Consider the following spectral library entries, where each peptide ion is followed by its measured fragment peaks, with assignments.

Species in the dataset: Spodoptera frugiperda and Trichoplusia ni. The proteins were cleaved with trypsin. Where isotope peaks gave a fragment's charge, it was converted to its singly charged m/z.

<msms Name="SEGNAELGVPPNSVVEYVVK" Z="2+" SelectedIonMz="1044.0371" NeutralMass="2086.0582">
<mz>120.081 129.102 130.086 136.076 147.113 172.072 186.088 189.087 199.072 201.087 217.082 243.108 243.134 246.181 256.092 274.103 283.104 300.153 301.112 309.156 314.170 315.130 327.130 343.124 354.141 355.124 371.119 372.154 381.215 388.145 392.183 396.191 414.160 424.146 441.172 442.152 443.205 459.183 467.265 468.201 477.246 495.258 508.313 513.233 514.233 535.173 543.202 553.188 566.333 570.213 571.199 588.220 594.326 597.246 624.302 637.359 642.268 656.292 666.269 677.361 683.301 684.286 701.308 706.347 713.309 723.380 736.427 740.317 741.308 755.358 758.329 789.382 812.377 822.354 839.383 857.399 858.432 868.420 869.411 886.430 922.526 957.504 967.487 968.478 980.541 985.499 1000.503 1036.565 1056.568 1067.546 1084.567 1102.577 1133.618 1141.593 1212.660 1230.673 1300.615 1329.740 1386.764 1499.850</mz>
<intensity>2 3 1 3 3 2 3 2 2 4 7 3 2 4 2 3 3 2 2 6 2 2 2 2 3 5 2 4 2 4 2 5 2 5 4 4 2 8 3 2 8 11 5 2 2 3 2 6 2 4 5 3 16 3 1 5 3 3 2 2 2 3 2 1 2 15 6 3 5 1 3 1 2 3 8 2 5 2 3 15 2 4 1 4 4 25 2 3 1 2 16 3 6 2 7 100 2 3 10 4</intensity>
<ann>"" "y1-H2O" "y1-NH3" "imm(Y)" "y1" "internal-GN" "internal-NA" "a2" "b2-H2O" "internal-AE" "b2" "internal-GNA" "internal-EL" "y2" "b3-H2O" "b3" "internal-EGN-H2O" "internal-ELG" "internal-EGN" "internal-PPN" "internal-AEL" "internal-NAE" "" "" "" "" "b4-NH3" "internal-EGNA" "" "b4" "internal-VEY" "" "" "" "b5-H2O" "b5-NH3" "" "b5" "" "" "" "internal-PPNSV" "y4" "" "" "" "" "" "" "b6-H2O" "b6-NH3" "b6" "internal-PPNSVV" "" "" "y5" "" "" "" "" "b7-H2O" "b7-NH3" "b7" "" "" "" "y6" "b8-H2O" "b8-NH3" "" "b8" "" "" "" "b9-H2O" "b9" "" "" "" "" "y8" "" "" "" "" "" "" "y9" "" "" "" "" "y10" "" "y11-H2O" "y11" "" "y12" "y13" "y14"</ann>
</msms>
Conf.: 0.99

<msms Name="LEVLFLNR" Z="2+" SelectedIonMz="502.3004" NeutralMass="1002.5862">
<mz>110.072 112.087 115.087 116.071 120.081 129.103 130.086 136.076 143.118 147.113 152.107 156.077 157.072 157.108 158.092 159.092 169.133 170.060 170.118 172.115 173.129 174.066 175.119 183.113 185.165 195.089 197.128 199.180 201.123 207.113 211.105 213.160 215.139 217.137 219.150 227.175 228.134 229.117 233.165 238.082 243.134 245.135 255.109 261.160 272.135 285.098 288.203 289.162 299.139 304.160 315.207 322.186 324.189 342.202 360.228 368.192 374.245 375.208 385.219 395.203 401.287 402.246 405.210 425.240 471.263 489.273 508.289 515.263 531.292 532.287 538.346 549.314 552.276 571.344 621.372 630.358 639.308 639.395 645.372 662.398 744.444 750.415 752.395 757.425 761.466 777.424 786.464 872.497 890.508</mz>
<intensity>6 3 2 2 20 3 2 2 2 3 3 2 2 1 7 7 2 1 2 4 3 7 32 2 14 1 7 5 7 2 1 10 85 9 1 2 3 4 10 1 100 1 4 12 16 2 6 9 2 2 2 2 3 14 7 4 2 1 8 2 1 19 3 1 1 2 2 2 1 8 4 63 3 5 1 2 5 2 4 65 4 2 1 2 81 4 2 5 21</intensity>
<ann>"" "imm(R-NH3)" "" "" "imm(F)" "" "" "" "" "" "" "" "" "y1-H2O" "y1-NH3" "" "" "" "" "" "" "" "y1" "" "internal-VL-CO" "" "" "" "internal-EV-CO" "" "" "internal-VL" "a2" "" "" "" "internal-LN" "internal-EV" "internal-LF-CO" "" "b2" "" "" "internal-LF" "y2-NH3" "" "" "y2" "" "" "" "" "b3-H2O" "b3" "internal-VLF" "" "internal-LFL" "" "y3-NH3" "" "" "y3" "" "" "" "internal-EVLF" "" "" "" "y4-NH3" "" "y4" "" "" "" "" "" "" "y5-NH3" "y5" "y6-NH3" "" "" "" "y6" "" "" "y7-H2O" "y7"</ann>
</msms>
Conf.: 0.99